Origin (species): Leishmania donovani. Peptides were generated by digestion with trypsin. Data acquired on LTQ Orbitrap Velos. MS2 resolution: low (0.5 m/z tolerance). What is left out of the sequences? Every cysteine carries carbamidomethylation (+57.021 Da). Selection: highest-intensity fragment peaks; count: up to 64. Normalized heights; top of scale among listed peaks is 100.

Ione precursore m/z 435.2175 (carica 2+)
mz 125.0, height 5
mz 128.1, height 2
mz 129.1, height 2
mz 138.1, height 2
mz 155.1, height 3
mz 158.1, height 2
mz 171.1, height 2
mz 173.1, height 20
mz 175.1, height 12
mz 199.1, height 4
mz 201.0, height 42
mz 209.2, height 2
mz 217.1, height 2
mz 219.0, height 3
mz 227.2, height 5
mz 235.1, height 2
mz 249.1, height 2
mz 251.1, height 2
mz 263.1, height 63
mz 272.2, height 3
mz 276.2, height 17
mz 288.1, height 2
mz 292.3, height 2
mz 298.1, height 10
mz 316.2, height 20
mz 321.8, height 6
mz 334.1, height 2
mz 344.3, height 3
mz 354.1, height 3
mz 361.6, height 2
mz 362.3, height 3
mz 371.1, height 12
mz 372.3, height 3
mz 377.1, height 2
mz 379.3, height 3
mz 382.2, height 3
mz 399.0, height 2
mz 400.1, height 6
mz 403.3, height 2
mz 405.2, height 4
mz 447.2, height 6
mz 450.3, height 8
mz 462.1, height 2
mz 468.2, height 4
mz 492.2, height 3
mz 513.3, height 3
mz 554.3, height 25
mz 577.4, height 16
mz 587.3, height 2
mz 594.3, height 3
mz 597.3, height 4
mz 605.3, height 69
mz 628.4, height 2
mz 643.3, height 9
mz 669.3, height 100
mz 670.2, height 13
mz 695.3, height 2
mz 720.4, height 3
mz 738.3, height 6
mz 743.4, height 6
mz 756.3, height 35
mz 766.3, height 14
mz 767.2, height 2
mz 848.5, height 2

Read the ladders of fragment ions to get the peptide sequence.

For the precursor at m/z 435.2175 in charge state 2+, the neutral mass is 868.420 Da.

y ladder (C-terminus first), start = water + proton (19.018):
y1 175.1: +156.1 = R
y2 276.2: +101.1 = T
y4 554.3: +278.1 = possibly D + Y, or F + M, or M + M(+15.99) (order not shown)
y5 669.3: +115.0 = D
y6 756.3: +87.0 = S
MH+ exceeds the last y ion by 113.1, corresponding to L/I

b ladder, read from the N-terminal end, beginning with a proton (1.007):
b2 201.0: +200.0 = possibly A + E, or L/I + S, or T + V (order not shown)
b3 316.2: +115.2 = D
b4 447.2: +131.0 = M
b5 594.3: +147.1 = F
b6 695.3: +101.0 = T
Remainder from the last b ion to MH+ minus water: 156.1 = R

The match is the peptide LSDMFTR. Its calculated mass is 868.411 Da. The mass differences alone cannot distinguish L from I.

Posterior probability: 99%
Explained peaks: 175.1 = y1 +R, 276.2 = y2 +T, 554.3 = y4 +MF, 669.3 = y5 +D, 756.3 = y6 +S, 201.0 = b2 +LS, 316.2 = b3 +D, 447.2 = b4 +M, 594.3 = b5 +F, 695.3 = b6 +T, 405.2 = y3-H2O, 738.3 = y6-H2O, 298.1 = b3-H2O, 173.1 = a2, 670.2 = y5 iso1